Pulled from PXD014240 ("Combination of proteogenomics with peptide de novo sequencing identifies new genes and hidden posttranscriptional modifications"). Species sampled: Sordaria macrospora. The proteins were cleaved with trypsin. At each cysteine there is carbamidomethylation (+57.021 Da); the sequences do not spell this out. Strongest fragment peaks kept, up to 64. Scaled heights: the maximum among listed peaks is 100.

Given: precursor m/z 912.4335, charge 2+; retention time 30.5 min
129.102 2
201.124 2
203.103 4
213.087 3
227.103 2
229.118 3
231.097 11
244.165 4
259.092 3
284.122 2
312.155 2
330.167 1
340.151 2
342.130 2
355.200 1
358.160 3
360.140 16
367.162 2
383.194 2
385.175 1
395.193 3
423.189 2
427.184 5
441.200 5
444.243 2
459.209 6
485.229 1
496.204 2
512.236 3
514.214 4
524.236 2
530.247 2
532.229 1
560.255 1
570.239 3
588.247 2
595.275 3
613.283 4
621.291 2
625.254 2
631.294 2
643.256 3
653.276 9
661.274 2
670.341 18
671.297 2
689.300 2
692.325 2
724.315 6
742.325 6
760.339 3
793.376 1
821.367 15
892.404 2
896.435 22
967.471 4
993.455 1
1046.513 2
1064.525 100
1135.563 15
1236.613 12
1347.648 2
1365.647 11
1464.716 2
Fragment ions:
m/z 244.165: y2
m/z 444.243: y4
m/z 670.341: y6
m/z 896.435: y8
m/z 967.471: y9
m/z 1064.525: y10
m/z 1135.563: y11
m/z 1236.613: y12
m/z 1365.647: y13
m/z 1464.716: y14
m/z 231.097: b2
m/z 360.140: b3
m/z 459.209: b4
m/z 588.247: b5
m/z 689.300: b6
m/z 760.339: b7
m/z 129.102: y1-H2O
m/z 355.200: y3-H2O
m/z 1046.513: y10-H2O
m/z 1347.648: y13-H2O
m/z 213.087: b2-H2O
m/z 342.130: b3-H2O
m/z 441.200: b4-H2O
m/z 570.239: b5-H2O
m/z 671.297: b6-H2O
m/z 742.325: b7-H2O
m/z 203.103: a2
m/z 560.255: a5
m/z 201.124: internal-EV-CO
m/z 227.103: internal-PE
m/z 229.118: internal-EV
m/z 259.092: internal-EE
m/z 312.155: internal-VET-H2O
m/z 330.167: internal-VET
m/z 340.151: internal-EEV-H2O
m/z 358.160: internal-EEV
m/z 395.193: internal-PAPE
m/z 427.184: internal-EPEA
m/z 524.236: internal-PEPEA
m/z 621.291: internal-PAPEPE
m/z 653.276: internal-PEPEAE
Possible identities: {"TEEVETAPAPEPEAEPK": 0.99}
Chemical formula: C78H122N18O32
Monoisotopic mass: 1822.8473 Da
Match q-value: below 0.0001
Protein: histone deacetylase (SMACR_01503, A0A8S8ZF22)
Stretches of unproven order: T1-E2, P10-E11, P12-E13, A14-E15, P16-K17